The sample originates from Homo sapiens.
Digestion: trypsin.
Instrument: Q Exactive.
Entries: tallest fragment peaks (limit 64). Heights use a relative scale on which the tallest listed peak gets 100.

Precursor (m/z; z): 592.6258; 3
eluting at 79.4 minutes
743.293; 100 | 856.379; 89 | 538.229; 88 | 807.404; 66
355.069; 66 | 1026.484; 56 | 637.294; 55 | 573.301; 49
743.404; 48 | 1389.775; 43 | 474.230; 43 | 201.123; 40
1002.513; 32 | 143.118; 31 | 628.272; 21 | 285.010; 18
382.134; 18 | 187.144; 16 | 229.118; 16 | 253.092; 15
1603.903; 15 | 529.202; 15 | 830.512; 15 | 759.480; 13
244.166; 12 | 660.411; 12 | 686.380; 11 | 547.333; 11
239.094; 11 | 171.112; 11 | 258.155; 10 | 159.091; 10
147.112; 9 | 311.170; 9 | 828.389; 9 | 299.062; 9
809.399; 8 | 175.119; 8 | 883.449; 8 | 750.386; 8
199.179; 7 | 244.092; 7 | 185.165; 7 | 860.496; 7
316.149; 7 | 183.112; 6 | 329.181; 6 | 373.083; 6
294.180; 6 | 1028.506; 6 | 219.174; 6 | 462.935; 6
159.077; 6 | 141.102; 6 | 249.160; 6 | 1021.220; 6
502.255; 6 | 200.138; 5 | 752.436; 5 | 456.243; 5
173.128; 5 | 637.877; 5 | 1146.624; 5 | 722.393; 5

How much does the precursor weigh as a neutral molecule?
The m/z less the proton mass (1.00728), all multiplied by 3, is 1774.856 Da.

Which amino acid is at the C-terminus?
Arginine (R).

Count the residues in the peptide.
A total of 15 residues.

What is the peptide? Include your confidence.
DHEFVDILGLVSEM(ox)R
Match confidence: 99%

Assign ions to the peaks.
143.118,int(LG-CO)
171.112,int(LG)
175.119,y1
201.123,int(DI-CO)
229.118,int(DI)
253.092,b2
258.155,y2-CH4SO
316.149,int(VSE)
382.134,b3
474.230,y4-CH4SO
529.202,b4
538.229,y4
573.301,y5-CH4SO
628.272,b5
637.294,y5
686.380,y6-CH4SO
743.293,b6
743.404,y7-CH4SO
750.386,y6
807.404,y7
828.389,a7
856.379,b7
1026.484,b9

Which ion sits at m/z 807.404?
Assignment for m/z 807.404: y7, i.e. the last 7 residues (GLVSEMR), charge 1+.

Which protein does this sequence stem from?
Receptor-type tyrosine-protein phosphatase O (PTPRO, Q16827), residues 1158 to 1172.

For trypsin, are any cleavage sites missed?
No.